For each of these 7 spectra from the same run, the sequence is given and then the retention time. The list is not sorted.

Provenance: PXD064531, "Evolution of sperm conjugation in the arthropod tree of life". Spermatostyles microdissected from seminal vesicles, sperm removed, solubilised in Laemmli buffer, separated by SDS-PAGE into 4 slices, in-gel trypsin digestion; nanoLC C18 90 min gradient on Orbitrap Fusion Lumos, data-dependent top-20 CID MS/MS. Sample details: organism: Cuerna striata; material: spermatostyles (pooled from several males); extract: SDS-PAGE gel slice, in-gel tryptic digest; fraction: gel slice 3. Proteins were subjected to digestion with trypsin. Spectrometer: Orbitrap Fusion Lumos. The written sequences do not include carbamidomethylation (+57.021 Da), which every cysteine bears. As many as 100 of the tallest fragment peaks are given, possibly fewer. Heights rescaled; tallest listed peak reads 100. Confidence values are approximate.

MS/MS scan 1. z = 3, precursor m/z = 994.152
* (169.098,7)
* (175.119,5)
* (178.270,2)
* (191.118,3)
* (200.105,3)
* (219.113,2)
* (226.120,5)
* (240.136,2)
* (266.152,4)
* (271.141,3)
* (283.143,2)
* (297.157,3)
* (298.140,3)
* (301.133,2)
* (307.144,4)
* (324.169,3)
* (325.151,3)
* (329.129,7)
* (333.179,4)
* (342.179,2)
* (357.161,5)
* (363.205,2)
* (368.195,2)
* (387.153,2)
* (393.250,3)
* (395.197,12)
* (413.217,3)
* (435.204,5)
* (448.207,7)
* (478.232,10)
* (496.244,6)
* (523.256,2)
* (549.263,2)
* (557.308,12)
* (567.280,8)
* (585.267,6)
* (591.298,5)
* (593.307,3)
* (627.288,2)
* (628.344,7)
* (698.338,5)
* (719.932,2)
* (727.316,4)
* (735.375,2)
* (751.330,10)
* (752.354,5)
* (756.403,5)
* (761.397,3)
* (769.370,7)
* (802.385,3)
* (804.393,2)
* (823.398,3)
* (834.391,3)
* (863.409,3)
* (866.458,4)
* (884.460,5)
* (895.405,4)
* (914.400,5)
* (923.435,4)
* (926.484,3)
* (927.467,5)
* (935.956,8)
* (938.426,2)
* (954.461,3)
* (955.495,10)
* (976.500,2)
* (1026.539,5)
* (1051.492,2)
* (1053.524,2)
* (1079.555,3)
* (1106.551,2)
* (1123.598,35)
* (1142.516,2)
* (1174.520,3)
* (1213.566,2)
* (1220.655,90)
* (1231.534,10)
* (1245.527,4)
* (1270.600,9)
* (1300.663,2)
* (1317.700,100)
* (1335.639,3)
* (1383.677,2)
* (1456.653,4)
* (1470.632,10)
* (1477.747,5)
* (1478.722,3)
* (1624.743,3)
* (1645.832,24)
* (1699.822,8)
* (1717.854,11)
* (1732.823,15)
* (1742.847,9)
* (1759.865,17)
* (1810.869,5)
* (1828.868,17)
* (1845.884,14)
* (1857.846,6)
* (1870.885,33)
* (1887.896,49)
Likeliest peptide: QAAAAPVCPPAETAPACPPPAAQQAPVGER
Confidence: 0.99
Identified fragments:
- 175.119: y1
- 557.308: y5
- 628.344: y6
- 756.403: y7
- 884.460: y8
- 955.495: y9
- 1026.539: y10
- 1123.598: y11
- 1220.655: y12
- 1317.700: y13
- 1477.747: y14
- 1645.832: y16
- 823.398: y16²⁺
- 1106.551: y22²⁺
- 200.105: b2
- 271.141: b3
- 342.179: b4
- 413.217: b5
- 769.370: b8
- 1335.639: b14
- 1857.846: b19
- 866.458: y8-H2O
- 1300.663: y13-NH3
- 1699.822: y17-NH3
- 324.169: b4-H2O
- 325.151: b4-NH3
- 752.354: b8-NH3
- 169.098: int. AP
- 240.136: int. AAP
- 266.152: int. PPA
- 297.157: int. QAP
- 298.140: int. PAE
- 329.129: int. PAC
- 357.161: int. PVC
- 363.205: int. PPPA
- 368.195: int. PAAQ
- 395.197: int. PPAE
- 496.244: int. PPAET
- 567.280: int. PPAETA
- 593.307: int. PPAAQQ
Recorded at 65.9 min

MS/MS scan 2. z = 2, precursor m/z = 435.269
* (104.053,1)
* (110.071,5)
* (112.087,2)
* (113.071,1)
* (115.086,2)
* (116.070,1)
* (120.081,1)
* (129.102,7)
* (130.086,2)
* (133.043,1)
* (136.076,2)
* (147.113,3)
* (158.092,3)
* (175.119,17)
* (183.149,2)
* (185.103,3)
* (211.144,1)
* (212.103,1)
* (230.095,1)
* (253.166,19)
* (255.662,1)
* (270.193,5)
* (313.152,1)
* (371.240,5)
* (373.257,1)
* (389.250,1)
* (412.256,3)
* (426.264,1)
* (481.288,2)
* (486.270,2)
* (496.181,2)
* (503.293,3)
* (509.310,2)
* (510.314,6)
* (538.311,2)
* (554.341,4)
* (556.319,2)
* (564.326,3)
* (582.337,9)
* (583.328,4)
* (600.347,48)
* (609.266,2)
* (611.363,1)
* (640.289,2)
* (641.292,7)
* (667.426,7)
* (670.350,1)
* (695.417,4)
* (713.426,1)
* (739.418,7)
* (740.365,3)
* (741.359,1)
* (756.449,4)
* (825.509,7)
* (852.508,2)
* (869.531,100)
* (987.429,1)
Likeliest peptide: IRPNTIR
Confidence: 0.99
Identified fragments:
- 175.119: y1
- 389.250: y3
- 503.293: y4
- 600.347: y5
- 756.449: y6
- 270.193: b2
- 481.288: b4
- 582.337: b5
- 695.417: b6
- 158.092: y1-NH3
- 371.240: y3-H2O
- 486.270: y4-NH3
- 739.418: y6-NH3
- 253.166: b2-NH3
- 564.326: b5-H2O
- 554.341: a5
- 667.426: a6
- 426.264: prec-H2O²⁺
- 869.531: prec
- 212.103: int. PN
- 313.152: int. PNT
- 112.087: immonium R-NH3
Recorded at 26.4 min

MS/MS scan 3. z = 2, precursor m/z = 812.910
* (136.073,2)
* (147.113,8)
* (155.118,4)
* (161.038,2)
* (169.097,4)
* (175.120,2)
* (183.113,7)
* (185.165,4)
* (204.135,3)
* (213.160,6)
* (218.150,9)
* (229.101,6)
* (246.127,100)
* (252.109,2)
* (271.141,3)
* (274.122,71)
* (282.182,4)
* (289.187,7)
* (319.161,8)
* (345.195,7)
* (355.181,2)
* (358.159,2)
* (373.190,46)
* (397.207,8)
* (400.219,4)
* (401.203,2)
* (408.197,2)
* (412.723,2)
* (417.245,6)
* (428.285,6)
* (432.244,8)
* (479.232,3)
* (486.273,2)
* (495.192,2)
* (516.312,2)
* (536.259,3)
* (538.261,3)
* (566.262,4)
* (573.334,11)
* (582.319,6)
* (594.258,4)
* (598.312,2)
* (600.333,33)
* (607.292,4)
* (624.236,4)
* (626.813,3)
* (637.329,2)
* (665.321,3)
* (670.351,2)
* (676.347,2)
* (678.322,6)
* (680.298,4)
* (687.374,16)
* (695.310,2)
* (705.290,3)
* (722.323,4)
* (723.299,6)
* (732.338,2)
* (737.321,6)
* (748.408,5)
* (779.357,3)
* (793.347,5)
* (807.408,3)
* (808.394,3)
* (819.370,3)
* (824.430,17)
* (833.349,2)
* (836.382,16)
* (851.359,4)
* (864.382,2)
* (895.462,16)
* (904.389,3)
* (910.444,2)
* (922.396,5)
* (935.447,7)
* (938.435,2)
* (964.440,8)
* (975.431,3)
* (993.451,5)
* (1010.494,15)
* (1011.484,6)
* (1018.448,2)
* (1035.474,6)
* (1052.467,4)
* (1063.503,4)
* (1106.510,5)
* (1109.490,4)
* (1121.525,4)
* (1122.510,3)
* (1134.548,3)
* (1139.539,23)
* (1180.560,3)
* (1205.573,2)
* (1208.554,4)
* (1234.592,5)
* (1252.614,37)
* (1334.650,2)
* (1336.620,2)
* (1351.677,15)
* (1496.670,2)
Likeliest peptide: CLVLEDAHNGVQAAK
Confidence: 0.99
Identified fragments:
- 147.113: y1
- 218.150: y2
- 289.187: y3
- 417.245: y4
- 516.312: y5
- 573.334: y6
- 687.374: y7
- 824.430: y8
- 412.723: y8²⁺
- 895.462: y9
- 1010.494: y10
- 1139.539: y11
- 1252.614: y12
- 626.813: y12²⁺
- 1351.677: y13
- 676.347: y13²⁺
- 274.122: b2
- 373.190: b3
- 486.273: b4
- 938.435: b8
- 1052.467: b9
- 1109.490: b10
- 1208.554: b11
- 1336.620: b12
- 400.219: y4-NH3
- 670.351: y7-NH3
- 807.408: y8-NH3
- 993.451: y10-NH3
- 1121.525: y11-H2O
- 1122.510: y11-NH3
- 1234.592: y12-H2O
- 1334.650: y13-NH3
- 355.181: b3-H2O
- 1035.474: b9-NH3
- 246.127: a2
- 345.195: a3
- 910.444: a8
- 185.165: int. LV-CO
- 213.160: int. LV
- 252.109: int. HN
- 271.141: int. NGV
- 358.159: int. LED
- 408.197: int. HNGV
Recorded at 50.8 min

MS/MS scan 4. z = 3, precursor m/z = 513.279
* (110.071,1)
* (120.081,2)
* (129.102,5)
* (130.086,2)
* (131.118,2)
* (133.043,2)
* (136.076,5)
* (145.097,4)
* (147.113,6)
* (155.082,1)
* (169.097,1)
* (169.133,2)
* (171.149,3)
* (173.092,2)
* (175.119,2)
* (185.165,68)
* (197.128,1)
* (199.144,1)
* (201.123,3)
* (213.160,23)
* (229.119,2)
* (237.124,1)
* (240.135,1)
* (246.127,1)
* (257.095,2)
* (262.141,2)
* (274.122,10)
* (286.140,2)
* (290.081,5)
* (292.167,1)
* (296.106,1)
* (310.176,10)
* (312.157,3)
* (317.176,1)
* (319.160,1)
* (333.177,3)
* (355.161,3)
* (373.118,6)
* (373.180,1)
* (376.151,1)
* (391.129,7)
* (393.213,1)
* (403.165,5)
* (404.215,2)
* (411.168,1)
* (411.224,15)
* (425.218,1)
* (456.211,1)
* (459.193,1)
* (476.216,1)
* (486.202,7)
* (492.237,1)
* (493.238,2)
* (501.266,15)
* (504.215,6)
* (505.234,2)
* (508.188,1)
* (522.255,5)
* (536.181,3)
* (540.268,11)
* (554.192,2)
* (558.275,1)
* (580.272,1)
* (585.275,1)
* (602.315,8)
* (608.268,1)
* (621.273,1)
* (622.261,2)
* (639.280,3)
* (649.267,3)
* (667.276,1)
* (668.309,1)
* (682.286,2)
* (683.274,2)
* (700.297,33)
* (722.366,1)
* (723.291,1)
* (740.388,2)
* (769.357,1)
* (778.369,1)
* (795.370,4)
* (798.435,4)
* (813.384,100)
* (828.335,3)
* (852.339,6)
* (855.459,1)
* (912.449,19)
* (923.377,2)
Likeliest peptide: IVVEGANGPVTPAADK
Confidence: 0.99
Identified fragments:
- 147.113: y1
- 262.141: y2
- 333.177: y3
- 404.215: y4
- 501.266: y5
- 602.315: y6
- 798.435: y8
- 855.459: y9
- 213.160: b2
- 740.388: b8
- 129.102: y1-H2O
- 130.086: y1-NH3
- 185.165: a2
- 240.135: int. PAA
- 286.140: int. VEG
- 355.161: int. PAAD
Probably co-isolated: LVLCETYK (2+), giving y2 310.176, y3 411.224, y4 540.268, y5 700.297, y6 813.384, y7 912.449
Recorded at 54.9 min

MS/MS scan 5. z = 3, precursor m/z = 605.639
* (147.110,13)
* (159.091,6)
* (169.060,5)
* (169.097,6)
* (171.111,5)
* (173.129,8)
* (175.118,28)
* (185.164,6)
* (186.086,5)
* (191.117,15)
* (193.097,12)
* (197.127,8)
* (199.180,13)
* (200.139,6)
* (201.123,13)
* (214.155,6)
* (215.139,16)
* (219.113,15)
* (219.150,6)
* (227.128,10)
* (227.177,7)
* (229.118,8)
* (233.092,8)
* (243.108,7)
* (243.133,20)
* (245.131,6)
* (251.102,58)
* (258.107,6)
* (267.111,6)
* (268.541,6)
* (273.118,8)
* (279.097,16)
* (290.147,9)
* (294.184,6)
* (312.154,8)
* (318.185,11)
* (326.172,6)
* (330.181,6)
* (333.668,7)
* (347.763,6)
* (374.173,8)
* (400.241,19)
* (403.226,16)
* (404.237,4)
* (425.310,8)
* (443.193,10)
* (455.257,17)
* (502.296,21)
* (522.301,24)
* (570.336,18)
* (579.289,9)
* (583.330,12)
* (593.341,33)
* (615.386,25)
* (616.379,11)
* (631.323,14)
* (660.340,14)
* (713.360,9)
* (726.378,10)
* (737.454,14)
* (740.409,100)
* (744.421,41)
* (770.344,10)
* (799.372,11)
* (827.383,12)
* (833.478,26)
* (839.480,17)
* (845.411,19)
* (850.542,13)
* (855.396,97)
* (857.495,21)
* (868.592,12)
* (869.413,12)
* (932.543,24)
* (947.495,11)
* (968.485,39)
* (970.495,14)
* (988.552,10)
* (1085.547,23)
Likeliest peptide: GYYSVGAEMIELVLDR
Confidence: 0.99
Identified fragments:
- 175.118: y1
- 290.147: y2
- 403.226: y3
- 502.296: y4
- 615.386: y5
- 744.421: y6
- 857.495: y7
- 988.552: y8
- 273.118: y2-NH3
- 193.097: a2
Recorded at 112.0 min

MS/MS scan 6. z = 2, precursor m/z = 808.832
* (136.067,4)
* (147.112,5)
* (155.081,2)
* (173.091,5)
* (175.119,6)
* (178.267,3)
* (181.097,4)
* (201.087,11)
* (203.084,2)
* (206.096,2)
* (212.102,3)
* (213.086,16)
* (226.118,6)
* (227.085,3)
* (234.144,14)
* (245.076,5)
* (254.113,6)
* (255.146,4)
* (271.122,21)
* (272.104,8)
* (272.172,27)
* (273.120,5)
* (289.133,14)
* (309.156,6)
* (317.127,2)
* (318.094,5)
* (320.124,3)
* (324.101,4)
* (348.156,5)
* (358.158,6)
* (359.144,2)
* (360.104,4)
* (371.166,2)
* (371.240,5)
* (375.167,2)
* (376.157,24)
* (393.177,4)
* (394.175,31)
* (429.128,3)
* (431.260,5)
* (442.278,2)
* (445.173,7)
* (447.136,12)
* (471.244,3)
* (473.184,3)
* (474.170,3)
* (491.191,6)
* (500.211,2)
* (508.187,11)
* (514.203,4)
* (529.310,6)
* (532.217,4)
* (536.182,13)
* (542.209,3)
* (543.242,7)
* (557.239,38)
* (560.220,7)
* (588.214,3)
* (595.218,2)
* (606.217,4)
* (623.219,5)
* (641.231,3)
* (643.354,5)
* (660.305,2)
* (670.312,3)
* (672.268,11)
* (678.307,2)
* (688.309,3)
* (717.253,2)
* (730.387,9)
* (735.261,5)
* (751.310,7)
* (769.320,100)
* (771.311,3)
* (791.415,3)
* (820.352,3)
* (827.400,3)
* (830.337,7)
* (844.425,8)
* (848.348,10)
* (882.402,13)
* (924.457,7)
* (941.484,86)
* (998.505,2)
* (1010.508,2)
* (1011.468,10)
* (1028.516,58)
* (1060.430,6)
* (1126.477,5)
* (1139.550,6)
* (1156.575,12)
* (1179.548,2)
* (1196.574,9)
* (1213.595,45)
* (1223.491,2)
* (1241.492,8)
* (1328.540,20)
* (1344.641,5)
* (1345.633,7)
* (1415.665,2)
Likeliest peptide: CKSDDELPDYCSK
Confidence: 0.99
Identified fragments:
- 147.112: y1
- 234.144: y2
- 394.175: y3
- 557.239: y4
- 672.268: y5
- 769.320: y6
- 882.402: y7
- 1126.477: y9
- 1241.492: y10
- 1328.540: y11
- 289.133: b2
- 491.191: b4
- 606.217: b5
- 735.261: b6
- 848.348: b7
- 1060.430: b9
- 1223.491: b10
- 751.310: y6-H2O
- 376.157: y6-H2O²⁺
- 271.122: b2-H2O
- 272.104: b2-NH3
- 358.158: b3-H2O
- 359.144: b3-NH3
- 473.184: b4-H2O
- 474.170: b4-NH3
- 588.214: b5-H2O
- 717.253: b6-H2O
- 830.337: b7-H2O
- 820.352: a7
- 213.086: int. PD
- 245.076: int. DE
- 318.094: int. SDD
- 324.101: int. YC
- 360.104: int. DDE
- 447.136: int. SDDE
- 536.182: int. PDYC
Probably co-isolated: EAAMGQSPNSNSAVPR (2+), giving y1 175.119, b2 201.087, y2 272.172, y3 371.240, y4 442.278, y5 529.310, y6 643.354, y7 730.387, y8 844.425, y9 941.484, y10 1028.516, y11 1156.575, y12 1213.595, y13 1344.641, y14 1415.665
Recorded at 42.0 min

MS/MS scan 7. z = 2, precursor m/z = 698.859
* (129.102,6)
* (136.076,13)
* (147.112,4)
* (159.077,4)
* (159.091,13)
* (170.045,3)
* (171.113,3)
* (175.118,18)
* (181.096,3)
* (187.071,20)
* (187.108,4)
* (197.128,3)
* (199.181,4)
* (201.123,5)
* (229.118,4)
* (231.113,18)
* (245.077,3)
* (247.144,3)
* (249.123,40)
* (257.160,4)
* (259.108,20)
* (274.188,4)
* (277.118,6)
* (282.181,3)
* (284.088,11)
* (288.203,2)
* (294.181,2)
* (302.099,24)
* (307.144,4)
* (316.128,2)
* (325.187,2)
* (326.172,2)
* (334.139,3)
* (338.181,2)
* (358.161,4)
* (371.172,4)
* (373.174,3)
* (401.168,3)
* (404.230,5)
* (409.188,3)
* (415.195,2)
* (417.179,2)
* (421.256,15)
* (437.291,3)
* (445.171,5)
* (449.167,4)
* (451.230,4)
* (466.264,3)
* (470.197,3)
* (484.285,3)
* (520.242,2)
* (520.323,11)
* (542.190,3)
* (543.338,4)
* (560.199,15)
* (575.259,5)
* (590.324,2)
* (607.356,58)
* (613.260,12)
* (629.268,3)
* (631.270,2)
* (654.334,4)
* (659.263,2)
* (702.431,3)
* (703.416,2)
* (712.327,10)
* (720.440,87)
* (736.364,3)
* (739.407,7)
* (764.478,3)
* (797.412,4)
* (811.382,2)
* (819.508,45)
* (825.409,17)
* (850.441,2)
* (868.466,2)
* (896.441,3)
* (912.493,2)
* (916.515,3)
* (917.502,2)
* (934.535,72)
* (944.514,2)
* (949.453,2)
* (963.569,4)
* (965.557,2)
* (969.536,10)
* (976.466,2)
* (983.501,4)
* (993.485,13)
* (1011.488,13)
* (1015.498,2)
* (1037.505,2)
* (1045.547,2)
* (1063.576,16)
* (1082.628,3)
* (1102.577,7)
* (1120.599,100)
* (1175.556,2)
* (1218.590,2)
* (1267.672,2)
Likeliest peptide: EFGEDVLSVFVR
Confidence: 0.99
Identified fragments:
- 175.118: y1
- 274.188: y2
- 421.256: y3
- 520.323: y4
- 607.356: y5
- 720.440: y6
- 819.508: y7
- 934.535: y8
- 1063.576: y9
- 1120.599: y10
- 1267.672: y11
- 277.118: b2
- 334.139: b3
- 976.466: b9
- 257.160: y2-NH3
- 404.230: y3-NH3
- 590.324: y5-NH3
- 702.431: y6-H2O
- 703.416: y6-NH3
- 917.502: y8-NH3
- 259.108: b2-H2O
- 316.128: b3-H2O
- 445.171: b4-H2O
- 560.199: b5-H2O
- 659.263: b6-H2O
- 249.123: a2
- 159.077: int. GE-CO
- 187.071: int. GE
- 187.108: int. SV
- 201.123: int. LS
- 245.077: int. ED
- 247.144: int. VF
- 284.088: int. GED-H2O
- 302.099: int. GED
- 401.168: int. GEDV
- 449.167: int. FGED
Recorded at 108.2 min